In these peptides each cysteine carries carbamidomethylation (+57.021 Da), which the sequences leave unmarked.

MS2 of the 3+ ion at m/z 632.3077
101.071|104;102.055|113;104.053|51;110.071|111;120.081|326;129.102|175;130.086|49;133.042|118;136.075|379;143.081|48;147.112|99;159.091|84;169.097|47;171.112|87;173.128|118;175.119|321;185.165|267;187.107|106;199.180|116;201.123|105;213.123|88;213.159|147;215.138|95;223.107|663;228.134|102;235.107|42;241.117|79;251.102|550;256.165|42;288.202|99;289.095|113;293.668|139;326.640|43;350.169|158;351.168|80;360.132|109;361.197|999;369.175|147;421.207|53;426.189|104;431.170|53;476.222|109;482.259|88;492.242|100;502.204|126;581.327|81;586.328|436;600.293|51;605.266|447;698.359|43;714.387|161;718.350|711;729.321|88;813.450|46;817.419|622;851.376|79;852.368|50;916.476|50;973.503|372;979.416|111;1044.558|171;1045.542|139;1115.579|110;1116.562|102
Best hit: SYVAACQAAGVVIEDWR
Conf.: 99%
Formula: C83H127N23O26S
Calculated mass: 1893.9043 Da
Precursor error: -1.6 ppm
Share of listed intensity explained: 68%
Cleavages seen: 14 of 16
Species: Homo sapiens
Matched peaks: y2 (361.197); y5 (718.350); a2 (223.107); y6 (817.419); b2 (251.102); y4 (605.266); imm(Y) (136.075); y8 (973.503); y1 (175.119); int VI-CO (185.165); y9 (1044.558); b3 (350.169); int VI (213.159); imm(C(cam)) (133.042); imm(E) (102.055); int CQ (289.095); b10 (979.416); y10 (1115.579); int ACQ (360.132); y3 (476.222); imm(Q) (101.071); int AGV (228.134); b5 (492.242); int VA (171.112); imm(W) (159.091); y5-NH3++ (351.168); b8 (851.376); b4 (421.207); int AACQ (431.170); y7 (916.476); int AA (143.081); int GVV (256.165)

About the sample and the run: The biological source of the sample is Homo sapiens. Fragmentation was carried out by HCD.